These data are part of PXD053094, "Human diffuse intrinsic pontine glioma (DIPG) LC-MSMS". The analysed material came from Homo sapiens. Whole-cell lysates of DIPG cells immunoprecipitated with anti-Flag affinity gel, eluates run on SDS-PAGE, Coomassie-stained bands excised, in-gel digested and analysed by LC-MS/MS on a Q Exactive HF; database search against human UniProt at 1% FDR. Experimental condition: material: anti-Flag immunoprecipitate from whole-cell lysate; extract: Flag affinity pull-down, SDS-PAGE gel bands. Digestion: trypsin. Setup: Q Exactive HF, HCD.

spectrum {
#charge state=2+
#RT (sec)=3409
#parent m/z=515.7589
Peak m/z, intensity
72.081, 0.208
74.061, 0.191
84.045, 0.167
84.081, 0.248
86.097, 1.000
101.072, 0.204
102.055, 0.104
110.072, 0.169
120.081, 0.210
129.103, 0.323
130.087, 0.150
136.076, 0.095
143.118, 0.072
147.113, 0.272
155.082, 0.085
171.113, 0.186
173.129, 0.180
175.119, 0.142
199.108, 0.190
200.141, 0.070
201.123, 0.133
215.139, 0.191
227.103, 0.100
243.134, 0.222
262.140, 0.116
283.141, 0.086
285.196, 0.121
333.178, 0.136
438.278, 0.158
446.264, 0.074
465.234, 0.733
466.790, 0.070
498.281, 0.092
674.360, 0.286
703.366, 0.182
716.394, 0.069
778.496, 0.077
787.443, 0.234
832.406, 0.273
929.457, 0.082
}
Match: TPEEQLADK - very strong
Modified residues: none
Formula: C43H71N11O18
Precursor mass error: +5.2 ppm
Share of listed intensity explained: 61%
Bond coverage: 7 of 8
Source protein: Eukaryotic translation initiation factor 3 subunit J (EIF3J, O75822)
Residues: 109-117
Protein's organism: Homo sapiens
Fragment assignments:
m/z 74.061: a1
m/z 84.045: Imm-E-18
m/z 84.081: Imm-K-17
m/z 86.097: Imm-L/I
m/z 101.072: Imm-Q
m/z 102.055: Imm-E
m/z 129.103: y1-18
m/z 130.087: y1-17
m/z 147.113: y1
m/z 171.113: a2
m/z 199.108: b2
m/z 227.103: internal PE
m/z 262.140: y2
m/z 333.178: y3
m/z 446.264: y4
m/z 465.234: y8^2+
m/z 703.366: y6
m/z 832.406: y7
m/z 929.457: y8